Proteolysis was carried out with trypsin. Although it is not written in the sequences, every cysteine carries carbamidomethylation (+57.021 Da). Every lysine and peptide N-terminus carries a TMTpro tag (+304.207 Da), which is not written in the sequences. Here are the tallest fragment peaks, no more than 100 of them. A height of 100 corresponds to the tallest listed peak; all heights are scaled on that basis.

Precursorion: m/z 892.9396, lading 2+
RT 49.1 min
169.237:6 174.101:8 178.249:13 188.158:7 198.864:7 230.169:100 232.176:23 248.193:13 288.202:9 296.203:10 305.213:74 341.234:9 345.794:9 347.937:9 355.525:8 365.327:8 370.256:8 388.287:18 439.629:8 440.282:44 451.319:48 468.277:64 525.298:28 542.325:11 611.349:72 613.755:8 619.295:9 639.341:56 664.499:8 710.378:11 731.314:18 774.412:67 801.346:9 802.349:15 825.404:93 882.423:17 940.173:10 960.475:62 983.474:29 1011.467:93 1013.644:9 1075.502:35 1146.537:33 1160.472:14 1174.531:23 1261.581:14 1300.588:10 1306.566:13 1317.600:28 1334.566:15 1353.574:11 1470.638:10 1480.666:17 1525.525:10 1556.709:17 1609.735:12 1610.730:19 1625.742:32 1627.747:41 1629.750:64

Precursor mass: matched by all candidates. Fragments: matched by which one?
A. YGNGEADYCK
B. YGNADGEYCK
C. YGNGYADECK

B fits best. The counts of b and y ions that match are 13 for A, 16 for B and 9 for C.

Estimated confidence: near certain
Labelled peaks: 451.319 y1, 611.349 y2, 774.412 y3, 960.475 y5, 1075.502 y6, 1146.537 y7, 1317.600 y9, 468.277 b1, 525.298 b2, 639.341 b3, 710.378 b4, 825.404 b5, 882.423 b6, 1011.467 b7, 1174.531 b8, 1334.566 b9, 1300.588 y9-NH3, 440.282 a1, 983.474 a7, 1306.566 a9, 305.213 whole tag